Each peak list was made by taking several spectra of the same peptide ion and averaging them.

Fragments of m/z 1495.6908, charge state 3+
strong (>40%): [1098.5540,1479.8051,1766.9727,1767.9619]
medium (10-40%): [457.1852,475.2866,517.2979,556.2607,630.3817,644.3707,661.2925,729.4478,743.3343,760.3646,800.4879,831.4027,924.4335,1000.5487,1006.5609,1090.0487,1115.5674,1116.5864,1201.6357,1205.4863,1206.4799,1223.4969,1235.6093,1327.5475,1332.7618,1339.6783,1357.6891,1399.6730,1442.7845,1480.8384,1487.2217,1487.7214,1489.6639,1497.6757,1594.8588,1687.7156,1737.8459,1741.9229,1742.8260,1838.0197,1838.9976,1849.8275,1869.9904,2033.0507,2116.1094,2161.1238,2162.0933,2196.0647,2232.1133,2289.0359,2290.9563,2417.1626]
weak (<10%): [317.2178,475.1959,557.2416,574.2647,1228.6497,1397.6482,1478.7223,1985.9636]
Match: IQSGGC[Carbamidomethyl]AIHC[Carbamidomethyl]QDC[Carbamidomethyl]SISQLC[Carbamidomethyl]IPFTLN[Deamidated]EHELDQLDNIIER
How sure: 65%
Also possible: IQSGGC[Carbamidomethyl]AIHC[Carbamidomethyl]QDC[Carbamidomethyl]SISQ[Deamidated]LC[Carbamidomethyl]IPFTLNEHELDQLDNIIER - 25%
Source protein: Fumarate and nitrate reduction regulatory protein (fnr, P0A9E5) | Protein positions: 11-48 | Organism: Escherichia coli
Ion assignments for the first candidate: y9-NH3 = 1098.5540; y5 = 644.3707; y8 = 1000.5487; b20 = 2289.0359; b9 = 924.4335; y30²⁺ = 1849.8275; y23²⁺ = 1399.6730; y18-H2O²⁺ = 1090.0487; b15 = 1687.7156; y11-H2O = 1339.6783; y20²⁺ = 1235.6093; p-H2O³⁺ = 1489.6639; b12 = 1327.5475; y11 = 1357.6891; y9 = 1115.5674; y10 = 1228.6497

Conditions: The sample was prepared from Escherichia coli. Ion dissociation was performed by HCD.